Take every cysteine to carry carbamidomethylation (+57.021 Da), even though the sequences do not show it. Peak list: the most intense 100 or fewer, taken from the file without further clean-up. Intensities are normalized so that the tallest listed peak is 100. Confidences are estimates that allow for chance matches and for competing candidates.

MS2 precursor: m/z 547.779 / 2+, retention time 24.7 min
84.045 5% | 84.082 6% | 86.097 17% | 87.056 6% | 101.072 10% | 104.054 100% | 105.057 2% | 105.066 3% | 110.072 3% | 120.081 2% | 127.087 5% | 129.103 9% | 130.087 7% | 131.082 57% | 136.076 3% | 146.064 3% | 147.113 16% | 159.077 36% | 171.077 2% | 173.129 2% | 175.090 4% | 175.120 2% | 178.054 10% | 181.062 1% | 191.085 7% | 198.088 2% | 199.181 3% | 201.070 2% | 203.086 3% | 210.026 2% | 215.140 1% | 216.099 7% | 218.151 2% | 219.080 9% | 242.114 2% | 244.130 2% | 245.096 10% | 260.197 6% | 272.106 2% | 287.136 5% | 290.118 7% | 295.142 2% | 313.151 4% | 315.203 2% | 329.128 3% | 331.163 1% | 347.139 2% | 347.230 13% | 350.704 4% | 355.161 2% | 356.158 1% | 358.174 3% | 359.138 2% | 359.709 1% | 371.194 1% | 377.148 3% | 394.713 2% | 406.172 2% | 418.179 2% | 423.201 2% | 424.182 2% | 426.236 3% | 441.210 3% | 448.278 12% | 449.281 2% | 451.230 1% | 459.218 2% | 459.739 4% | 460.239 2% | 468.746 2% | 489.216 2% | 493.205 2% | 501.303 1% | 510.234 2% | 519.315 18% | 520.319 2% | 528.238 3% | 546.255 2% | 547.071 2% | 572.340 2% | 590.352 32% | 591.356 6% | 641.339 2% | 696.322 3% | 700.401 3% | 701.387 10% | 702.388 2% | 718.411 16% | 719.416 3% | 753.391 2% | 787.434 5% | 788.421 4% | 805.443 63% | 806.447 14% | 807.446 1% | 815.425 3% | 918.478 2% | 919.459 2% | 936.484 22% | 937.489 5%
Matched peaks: 84.045 Q-NH3 immonium; 84.082 K-NH3 immonium; 86.097 L/I immonium; 101.072 Q immonium; 104.054 M immonium; 105.057 M immonium 13C; 129.103 y1-H2O; 130.087 y1-NH3; 131.082 a2; 147.113 y1; 159.077 b2; 175.090 int AM-CO; 191.085 int MS-CO; 198.088 int SQ-H2O; 201.070 int MS-H2O; 203.086 int AM; 216.099 int SQ; 219.080 int MS; 244.130 int AAT; 260.197 y2; 272.106 b3-H2O; 287.136 int SQA; 290.118 b3; 329.128 int MSQ-H2O; 331.163 int AATS; 347.139 int MSQ; 347.230 y3; 350.704 y7-H2O²⁺; 358.174 int SQAA; 359.138 b4-H2O; 359.709 y7²⁺; 377.148 b4; 394.713 y8-NH3²⁺; 418.179 int AMSQ; 448.278 y4; 449.281 y4 13C; 459.739 y9-H2O²⁺; 460.239 y9-H2O²⁺ 13C; 468.746 y9²⁺; 501.303 y5-H2O; 519.315 y5; 520.319 y5 13C; 572.340 y6-H2O; 590.352 y6; 591.356 y6 13C; 700.401 y7-H2O; 701.387 y7-NH3; 702.388 y7-NH3 13C; 718.411 y7; 719.416 y7 13C; 787.434 y8-H2O; 788.421 y8-NH3; 805.443 y8; 806.447 y8 13C; 807.446 y8 13C2; 918.478 y9-H2O; 919.459 y9-NH3; 936.484 y9; 937.489 y9 13C
First choice: SAMSQAATSIK (99%)
PTMs: none; Elemental formula: C44H79N13O17S; Intensity explained: 84%; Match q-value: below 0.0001

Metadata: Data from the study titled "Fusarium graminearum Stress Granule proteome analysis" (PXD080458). Origin (species): Fusarium graminearum. Experimental condition: extract: stress granule-enriched fraction. The protease here was trypsin. Analysis was carried out on Q Exactive.